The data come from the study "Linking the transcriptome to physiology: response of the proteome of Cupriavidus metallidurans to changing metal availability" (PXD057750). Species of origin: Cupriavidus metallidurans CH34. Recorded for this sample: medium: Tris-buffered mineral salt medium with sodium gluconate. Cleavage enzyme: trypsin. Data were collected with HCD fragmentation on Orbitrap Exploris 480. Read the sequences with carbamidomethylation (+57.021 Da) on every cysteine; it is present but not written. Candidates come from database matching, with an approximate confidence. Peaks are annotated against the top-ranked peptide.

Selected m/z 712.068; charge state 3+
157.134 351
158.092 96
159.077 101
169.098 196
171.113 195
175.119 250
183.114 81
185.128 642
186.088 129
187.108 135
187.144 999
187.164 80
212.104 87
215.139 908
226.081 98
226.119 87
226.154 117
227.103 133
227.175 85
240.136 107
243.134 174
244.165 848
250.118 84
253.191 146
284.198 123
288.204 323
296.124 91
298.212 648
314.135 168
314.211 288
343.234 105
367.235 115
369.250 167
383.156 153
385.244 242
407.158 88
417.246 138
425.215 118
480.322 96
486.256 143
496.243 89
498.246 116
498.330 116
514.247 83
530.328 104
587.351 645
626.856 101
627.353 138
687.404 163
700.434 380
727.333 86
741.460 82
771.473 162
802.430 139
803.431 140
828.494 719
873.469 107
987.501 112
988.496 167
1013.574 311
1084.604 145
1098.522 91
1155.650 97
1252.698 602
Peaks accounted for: y1 +R at 175.119 | y2 +I at 288.204 | y3 +E at 417.246 | y4 +I at 530.328 | y5 +G at 587.351 | y6 +L at 700.434 | y7 +A at 771.473 | y8 +G at 828.494 | y10 +GQ at 1013.574 | y11 +A at 1084.604 | y12 +A at 1155.650 | y13 +P at 1252.698 | y13²⁺ at 626.856 | b2 +AL at 185.128 | b3 +I at 298.212 | b4 +A at 369.250 | y1-NH3 at 158.092 | a2 at 157.134 | int. AP at 169.098 | int. LG at 171.113 | int. GQ at 186.088 | int. PE at 227.103 | int. LI at 227.175 | int. PAA at 240.136 | int. IE at 243.134 | int. LGI at 284.198 | int. PES-H2O at 296.124 | int. PES at 314.135 | int. PAAGQ at 425.215 | int. PESSL at 514.247 | y13²⁺ 13C at 627.353
Putative peptide: ALIAPESSLPAAGQGALGIEIR
Est. probability: 0.99
PTMs: none; Explained intensity: 54%; Bond coverage: 15 of 21; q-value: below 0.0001; Organism: Cupriavidus metallidurans; Neutral mass: 2133.182 Da; Stretches of unproven order: A1-L2, P5-L9, G13-Q14
Looks chimeric with: TLVAILENYQNADGSVTVPK (3+), giving b2 at 215.139 | y2 at 244.165 | y3 at 343.234 | b4 at 385.244 | b5 at 498.330 | y7 at 687.404 | y8 at 802.430 | y9 at 873.469